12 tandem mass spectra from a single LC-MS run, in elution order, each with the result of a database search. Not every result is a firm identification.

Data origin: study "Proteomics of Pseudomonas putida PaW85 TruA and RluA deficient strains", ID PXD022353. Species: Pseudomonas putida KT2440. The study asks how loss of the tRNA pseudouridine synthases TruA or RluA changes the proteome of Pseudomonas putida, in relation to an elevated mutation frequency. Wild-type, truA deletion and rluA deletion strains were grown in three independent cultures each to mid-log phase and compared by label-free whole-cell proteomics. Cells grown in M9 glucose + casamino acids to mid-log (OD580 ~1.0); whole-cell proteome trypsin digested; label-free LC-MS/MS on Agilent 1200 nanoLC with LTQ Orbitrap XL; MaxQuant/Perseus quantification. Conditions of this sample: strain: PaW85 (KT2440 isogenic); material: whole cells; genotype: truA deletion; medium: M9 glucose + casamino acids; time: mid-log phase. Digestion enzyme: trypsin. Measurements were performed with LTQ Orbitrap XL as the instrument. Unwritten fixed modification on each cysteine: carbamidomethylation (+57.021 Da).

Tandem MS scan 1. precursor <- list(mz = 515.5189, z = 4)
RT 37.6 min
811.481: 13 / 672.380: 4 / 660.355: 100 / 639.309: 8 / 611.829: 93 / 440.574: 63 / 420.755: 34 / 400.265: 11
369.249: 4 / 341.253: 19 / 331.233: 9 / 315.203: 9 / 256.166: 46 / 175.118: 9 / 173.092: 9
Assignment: AEQPAAATPPADQPAKDKPR
P(correct): 0.90
Modifications: none
Elemental formula: C88H143N27O30
Fragment ions: a2 = 173.092; y1 = 175.118; y3 = 400.265; y12(3+) = 440.574; y11(2+) = 611.829; b7 = 639.309; y12(2+) = 660.355; y7 = 811.481

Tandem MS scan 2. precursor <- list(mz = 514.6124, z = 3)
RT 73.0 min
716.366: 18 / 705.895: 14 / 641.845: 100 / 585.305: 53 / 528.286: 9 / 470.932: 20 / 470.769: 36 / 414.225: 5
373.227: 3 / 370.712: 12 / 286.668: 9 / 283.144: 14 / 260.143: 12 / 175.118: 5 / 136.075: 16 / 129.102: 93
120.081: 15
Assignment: MKLNDLSPAPGSRR
P(correct): 0.99
Modifications: none
Elemental formula: C64H112N22O20S
Fragment ions: y1 = 175.118; b2 = 260.143; y5(2+) = 286.668; y7(2+) = 370.712; b3 = 373.227; y8(2+) = 414.225; y9(2+) = 470.769; y13(3+) = 470.932; y10(2+) = 528.286; y11(2+) = 585.305; y12(2+) = 641.845; y13(2+) = 705.895

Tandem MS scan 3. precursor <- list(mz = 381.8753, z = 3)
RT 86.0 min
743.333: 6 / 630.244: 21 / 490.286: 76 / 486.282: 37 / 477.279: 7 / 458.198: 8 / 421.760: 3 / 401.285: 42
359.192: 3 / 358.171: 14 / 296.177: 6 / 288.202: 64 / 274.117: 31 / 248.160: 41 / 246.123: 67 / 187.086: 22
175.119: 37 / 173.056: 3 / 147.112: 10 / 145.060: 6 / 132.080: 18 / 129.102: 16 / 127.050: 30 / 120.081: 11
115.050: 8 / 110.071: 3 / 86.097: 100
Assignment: GDERGDLLLR
P(correct): 0.99
Modifications: none
Elemental formula: C47H82N16O17
Fragment ions: imm(L/I) = 86.097; a2 = 145.060; b2 = 173.056; y1 = 175.119; y2 = 288.202; y3 = 401.285; y7(2+) = 421.760; b4 = 458.198; y8-H2O(2+) = 477.279; y8(2+) = 486.282; b6 = 630.244; b7 = 743.333

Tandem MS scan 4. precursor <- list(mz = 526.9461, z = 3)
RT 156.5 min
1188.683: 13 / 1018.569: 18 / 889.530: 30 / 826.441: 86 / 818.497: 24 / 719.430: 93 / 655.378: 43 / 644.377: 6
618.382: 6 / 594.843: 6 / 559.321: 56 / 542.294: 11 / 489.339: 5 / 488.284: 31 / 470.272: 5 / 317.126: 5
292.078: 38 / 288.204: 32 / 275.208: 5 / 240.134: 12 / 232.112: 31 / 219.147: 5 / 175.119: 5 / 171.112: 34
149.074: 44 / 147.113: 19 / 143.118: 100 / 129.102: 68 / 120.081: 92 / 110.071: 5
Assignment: MCVGLEAVTETLKK
P(correct): 0.99
Modifications: only the fixed ones
Elemental formula: C67H119N17O22S2
Fragment ions: y1-H2O = 129.102; y1 = 147.113; y2 = 275.208; b2 = 292.078; int. CVG = 317.126; y4 = 489.339; y11(2+) = 594.843; y5 = 618.382; y12(2+) = 644.377; y6 = 719.430; y7 = 818.497; y8 = 889.530; y9 = 1018.569; y11 = 1188.683

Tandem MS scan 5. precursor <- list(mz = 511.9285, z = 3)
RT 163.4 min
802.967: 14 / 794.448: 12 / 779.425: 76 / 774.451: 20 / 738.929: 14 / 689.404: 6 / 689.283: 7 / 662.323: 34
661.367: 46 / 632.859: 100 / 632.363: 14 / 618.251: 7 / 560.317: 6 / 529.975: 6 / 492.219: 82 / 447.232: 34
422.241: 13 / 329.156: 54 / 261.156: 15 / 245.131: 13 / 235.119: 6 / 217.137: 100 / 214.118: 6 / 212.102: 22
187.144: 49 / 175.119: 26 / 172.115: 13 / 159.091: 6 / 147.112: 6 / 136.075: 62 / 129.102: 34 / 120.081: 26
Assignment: AGYDPNAAITLWNK
P(correct): 0.99
Modifications: none
Elemental formula: C70H104N18O21
Fragment ions: y1-H2O = 129.102; imm(Y) = 136.075; y1 = 147.112; imm(W) = 159.091; y2 = 261.156; y3 = 447.232; y4 = 560.317; b6 = 618.251; y5 = 661.367; b7 = 689.283; y6 = 774.451

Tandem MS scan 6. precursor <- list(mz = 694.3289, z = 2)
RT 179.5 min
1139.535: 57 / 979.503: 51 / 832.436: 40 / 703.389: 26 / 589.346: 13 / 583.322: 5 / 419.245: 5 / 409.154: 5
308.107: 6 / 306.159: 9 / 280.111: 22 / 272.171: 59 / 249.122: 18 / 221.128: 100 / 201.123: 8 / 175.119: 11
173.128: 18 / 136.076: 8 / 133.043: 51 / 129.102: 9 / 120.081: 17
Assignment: TFCFENGLIMR
P(correct): 0.99
Modifications: only the fixed ones
Elemental formula: C61H94N16O17S2
Fragment ions: imm(F) = 120.081; imm(C(cam)) = 133.043; y1 = 175.119; a2 = 221.128; b2 = 249.122; int. FC-CO = 280.111; y2 = 306.159; int. FC = 308.107; b3 = 409.154; y3 = 419.245; y5 = 589.346; y6 = 703.389; y7 = 832.436; y8 = 979.503; y9 = 1139.535

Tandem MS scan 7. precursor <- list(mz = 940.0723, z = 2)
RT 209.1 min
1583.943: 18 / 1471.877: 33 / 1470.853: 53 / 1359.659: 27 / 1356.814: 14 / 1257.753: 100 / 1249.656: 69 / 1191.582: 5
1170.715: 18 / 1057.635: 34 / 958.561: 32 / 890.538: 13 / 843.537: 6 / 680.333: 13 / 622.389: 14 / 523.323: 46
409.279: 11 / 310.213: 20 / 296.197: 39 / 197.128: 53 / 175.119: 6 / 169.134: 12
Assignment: VPVINVSLVDLTVNLKR
P(correct): 0.99
Modifications: none
Elemental formula: C85H151N23O24
Fragment ions: a2 = 169.134; y1 = 175.119; b2 = 197.128; b3 = 296.197; int. PVI = 310.213; b4 = 409.279; b5 = 523.323; b6 = 622.389; y7 = 843.537; y16(2+) = 890.538; y8 = 958.561; y9 = 1057.635; y10 = 1170.715; y11 = 1257.753; y12 = 1356.814; y13 = 1470.853; y14 = 1583.943

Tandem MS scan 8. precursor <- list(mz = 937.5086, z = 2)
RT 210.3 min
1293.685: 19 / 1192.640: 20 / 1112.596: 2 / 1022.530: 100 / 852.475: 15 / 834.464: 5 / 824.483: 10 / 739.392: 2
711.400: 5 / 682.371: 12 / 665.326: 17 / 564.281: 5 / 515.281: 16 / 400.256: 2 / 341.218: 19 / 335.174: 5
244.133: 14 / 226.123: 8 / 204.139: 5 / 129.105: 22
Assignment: [-17.0265]-QLIDKTGIPFITTQMGK
P(correct): 0.99
Modifications: cyclisation to pyroglutamate on the N-terminus
Elemental formula: C85H140N20O25S
Fragment ions: y3 = 335.174; int. KTGI = 400.256; y5 = 564.281; y6 = 665.326; b6 = 682.371; y13(2+) = 711.400; b7 = 739.392; a8 = 824.483; b8-H2O = 834.464; b8 = 852.475; y9 = 1022.530; y11 = 1192.640; y12 = 1293.685

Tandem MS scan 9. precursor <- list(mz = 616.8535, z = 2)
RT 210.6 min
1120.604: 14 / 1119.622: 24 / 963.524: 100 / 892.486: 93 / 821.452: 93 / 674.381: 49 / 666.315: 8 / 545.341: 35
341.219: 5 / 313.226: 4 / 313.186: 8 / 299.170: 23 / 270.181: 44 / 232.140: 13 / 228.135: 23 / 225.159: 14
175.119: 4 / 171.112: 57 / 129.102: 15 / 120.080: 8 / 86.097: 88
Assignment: IGVAAFESLLGR
P(correct): 0.99
Modifications: none
Elemental formula: C56H93N15O16
Fragment ions: imm(L/I) = 86.097; imm(F) = 120.080; b2 = 171.112; y1 = 175.119; int. GVA = 228.135; y2 = 232.140; b3 = 270.181; int. GVAA = 299.170; a4 = 313.226; b4 = 341.219; y5 = 545.341; y6 = 674.381; y7 = 821.452; y8 = 892.486; y9 = 963.524; y11 = 1119.622

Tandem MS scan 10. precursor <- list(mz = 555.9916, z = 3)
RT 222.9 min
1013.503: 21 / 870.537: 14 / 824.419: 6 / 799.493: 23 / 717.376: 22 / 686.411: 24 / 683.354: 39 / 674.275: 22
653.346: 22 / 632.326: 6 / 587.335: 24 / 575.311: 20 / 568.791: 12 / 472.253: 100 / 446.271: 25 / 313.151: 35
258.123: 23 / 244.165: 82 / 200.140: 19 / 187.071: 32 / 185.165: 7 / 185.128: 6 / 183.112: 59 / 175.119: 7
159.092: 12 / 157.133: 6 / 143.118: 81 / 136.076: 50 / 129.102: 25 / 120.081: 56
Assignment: WAIPSQIALVTEIPK
P(correct): 0.70
Not ruled out: WAIPSQIAIVTEIPK (0.30)
The I/L forms fit the peaks equally well.
Fragment ions, taking the likeliest candidate: y1-H2O = 129.102; imm(W) = 159.092; y2 = 244.165; b2 = 258.123; int. PSQ = 313.151; y5 = 587.335; b6 = 683.354; y6 = 686.411; y7 = 799.493; y8 = 870.537

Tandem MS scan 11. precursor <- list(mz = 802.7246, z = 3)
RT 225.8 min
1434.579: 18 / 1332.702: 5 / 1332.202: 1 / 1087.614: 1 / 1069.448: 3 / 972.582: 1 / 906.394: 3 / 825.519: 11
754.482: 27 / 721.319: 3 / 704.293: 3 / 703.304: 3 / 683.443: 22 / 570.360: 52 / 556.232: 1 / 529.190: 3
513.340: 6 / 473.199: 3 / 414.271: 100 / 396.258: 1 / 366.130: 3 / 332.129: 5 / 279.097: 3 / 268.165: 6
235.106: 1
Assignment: AGENTTFGQYSYDFAALGVPGLK
P(correct): 0.99
Modifications: none
Elemental formula: C110H160N26O35
Fragment ions: int. PGL = 268.165; int. YD = 279.097; int. SYD = 366.130; y4-H2O = 396.258; y4 = 414.271; b5 = 473.199; y5 = 513.340; int. YSYD = 529.190; b6-H2O = 556.232; y6 = 570.360; y7 = 683.443; b7-H2O = 703.304; b7-NH3 = 704.293; b7 = 721.319; y8 = 754.482; y9 = 825.519; b9 = 906.394; y10 = 972.582; b10 = 1069.448; y11 = 1087.614; b13 = 1434.579

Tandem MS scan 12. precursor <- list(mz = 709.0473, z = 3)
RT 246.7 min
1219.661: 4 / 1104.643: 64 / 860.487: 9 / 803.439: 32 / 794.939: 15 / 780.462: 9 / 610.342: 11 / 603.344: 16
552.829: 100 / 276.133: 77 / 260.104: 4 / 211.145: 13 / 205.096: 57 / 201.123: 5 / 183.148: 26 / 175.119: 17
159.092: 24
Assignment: FGAMLWSLDPLNHELLLR
P(correct): 0.45
Not ruled out: FGAMLWSLDPLNHELLIR (0.45)
The I/L forms fit the peaks equally well.
Fragment ions, taking the likeliest candidate: imm(W) = 159.092; y1 = 175.119; int. PL-CO = 183.148; int. SL = 201.123; b2 = 205.096; int. PL = 211.145; int. GAM = 260.104; b3 = 276.133; y9(2+) = 552.829; y10(2+) = 610.342; y6 = 780.462; y13(2+) = 803.439; y9 = 1104.643; y10 = 1219.661